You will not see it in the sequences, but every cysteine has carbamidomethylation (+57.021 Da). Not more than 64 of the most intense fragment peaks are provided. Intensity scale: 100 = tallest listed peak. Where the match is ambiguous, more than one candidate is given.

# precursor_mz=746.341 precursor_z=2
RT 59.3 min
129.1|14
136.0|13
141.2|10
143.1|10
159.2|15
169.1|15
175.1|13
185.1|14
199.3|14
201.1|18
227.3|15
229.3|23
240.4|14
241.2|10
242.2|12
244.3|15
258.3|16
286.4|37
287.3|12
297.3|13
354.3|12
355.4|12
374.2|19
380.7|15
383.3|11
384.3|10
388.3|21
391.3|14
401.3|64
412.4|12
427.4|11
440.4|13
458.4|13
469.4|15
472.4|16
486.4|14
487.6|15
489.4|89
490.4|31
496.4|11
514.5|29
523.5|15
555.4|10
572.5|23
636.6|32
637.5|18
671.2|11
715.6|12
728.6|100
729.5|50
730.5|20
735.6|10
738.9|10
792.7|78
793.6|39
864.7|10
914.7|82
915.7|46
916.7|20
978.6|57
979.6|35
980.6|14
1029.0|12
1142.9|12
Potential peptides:
1) DGLDLWGVM(ox)PCGR: high
Mods: oxidation on M9
Formula: C63H98N18O20S2
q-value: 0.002
Precursor neutral mass: 1490.667 Da
Residues whose order the peaks leave open: D1-L3, P10-R13
Annotation: y4 = 489.4, y5 +M(ox) = 636.6, y6 +V = 735.6, y7 +G = 792.7, y8 +W = 978.6, b3 +DGL = 286.4, b4 +D = 401.3, b5 +L = 514.5, y4-NH3 = 472.4, b4-H2O = 383.3, b5-H2O = 496.4, a3 = 258.3, a5 = 486.4, Imm-W = 159.2, y4 isotope = 490.4, y7 isotope = 793.6, y8 isotope = 979.6

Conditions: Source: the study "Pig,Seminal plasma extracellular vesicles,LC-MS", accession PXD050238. The analysed material came from Sus scrofa domesticus. Extracellular vesicles isolated from seminal plasma by differential ultracentrifugation and 0.22 µm filtration; lysed in 8 M urea, reduced, alkylated, trypsin-digested by FASP; C18 nano-LC with 12-step separation on Orbitrap Fusion, data-dependent MS/MS. The sample: strain: Yorkshire; material: seminal plasma extracellular vesicles; extract: ultracentrifugation-isolated vesicles, urea lysis, FASP trypsin digest. Protease: trypsin. The fragmentation method was HCD, and the measurements were made on Orbitrap Fusion. Fragments were measured at unit resolution, so match them within 0.5 m/z.